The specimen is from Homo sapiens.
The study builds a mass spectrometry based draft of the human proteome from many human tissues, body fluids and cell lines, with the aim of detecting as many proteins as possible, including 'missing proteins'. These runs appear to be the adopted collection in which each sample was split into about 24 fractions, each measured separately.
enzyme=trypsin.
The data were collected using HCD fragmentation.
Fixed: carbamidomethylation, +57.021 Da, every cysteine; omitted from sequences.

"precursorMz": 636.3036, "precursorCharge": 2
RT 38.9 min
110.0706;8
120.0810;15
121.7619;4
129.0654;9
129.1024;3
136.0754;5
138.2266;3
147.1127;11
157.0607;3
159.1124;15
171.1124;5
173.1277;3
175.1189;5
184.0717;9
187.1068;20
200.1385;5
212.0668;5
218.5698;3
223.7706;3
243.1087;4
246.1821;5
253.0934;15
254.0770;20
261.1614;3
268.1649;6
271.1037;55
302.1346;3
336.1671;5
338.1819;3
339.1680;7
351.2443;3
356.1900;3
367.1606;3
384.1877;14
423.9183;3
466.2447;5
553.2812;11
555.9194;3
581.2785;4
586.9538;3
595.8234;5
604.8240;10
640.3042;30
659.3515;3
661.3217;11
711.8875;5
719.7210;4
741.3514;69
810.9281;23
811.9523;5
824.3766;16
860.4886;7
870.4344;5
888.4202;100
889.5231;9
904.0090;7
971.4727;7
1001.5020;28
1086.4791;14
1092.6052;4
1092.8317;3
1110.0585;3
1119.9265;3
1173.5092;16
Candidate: (+42.01)-NNLFTSSAGYR
Confidence: firm, 99%
Mods: acetylation on the N-terminus
Calculated monoisotopic mass: 1270.5942 Da
Precursor mass error: -1.2 ppm
Backbone bonds with an ion: 8 of 10
Neutral mass: 1270.593 Da
Ions assigned: y1+ 175.1189, y2+ 338.1819, y4+ 466.2447, y6+ 640.3042, y7+ 741.3514, y8+ 888.4202, y9+ 1001.5020, b1+ 157.0607, b2+ 271.1037, b3+ 384.1877, b2-H2O+ 253.0934, b2-NH3+ 254.0770, b3-NH3+ 367.1606, a1+ 129.0654, a2+ 243.1087, a3+ 356.1900, int(LF) 261.1614, immonium F 120.0810, immonium Y 136.0754